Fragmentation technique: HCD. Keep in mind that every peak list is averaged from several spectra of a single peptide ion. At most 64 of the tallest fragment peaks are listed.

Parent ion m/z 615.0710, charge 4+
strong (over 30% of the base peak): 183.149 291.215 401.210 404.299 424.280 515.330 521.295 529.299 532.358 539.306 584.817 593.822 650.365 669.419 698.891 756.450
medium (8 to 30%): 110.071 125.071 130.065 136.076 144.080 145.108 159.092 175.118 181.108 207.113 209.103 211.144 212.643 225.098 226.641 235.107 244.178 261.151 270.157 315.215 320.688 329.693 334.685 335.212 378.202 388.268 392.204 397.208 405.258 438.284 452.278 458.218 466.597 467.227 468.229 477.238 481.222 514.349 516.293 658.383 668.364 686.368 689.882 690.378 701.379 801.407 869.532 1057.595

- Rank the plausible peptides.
  * [iTRAQ4plex]-VAHSFNC[Carbamidomethyl]TPIEGMLSHQLK[iTRAQ4plex] (confidence 0.99)

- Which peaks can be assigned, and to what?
  - y1, 291.215
- y2, 404.299
- y3, 532.358
- y4, 669.419
- y4²⁺, 335.212
- y5, 756.450
- y6, 869.532
- y8, 1057.595
- y8²⁺, 529.299
- y9²⁺, 593.822
- y10²⁺, 650.365
- y11²⁺, 698.891
- b1, 244.178
- b2, 315.215
- b3, 452.278
- b3²⁺, 226.641
- b4, 539.306
- b4²⁺, 270.157
- b5, 686.368
- y3-H2O, 514.349
- y3-NH3, 515.330
- y9-H2O²⁺, 584.817
- y11-H2O²⁺, 689.882
- y11-NH3²⁺, 690.378
- b4-H2O, 521.295
- b4-H2O²⁺, 261.151
- b5-H2O, 668.364
- b5-H2O²⁺, 334.685
- b6-NH3²⁺, 392.204
- a3, 424.280
- a5, 658.383
- int AH-CO, 181.108
- int PI-CO, 183.149
- int SF-CO, 207.113
- int AH, 209.103
- int PI, 211.144
- int HS, 225.098
- int SF, 235.107
- int PIEG, 397.208
- imm(H), 110.071
- whole tag, 145.108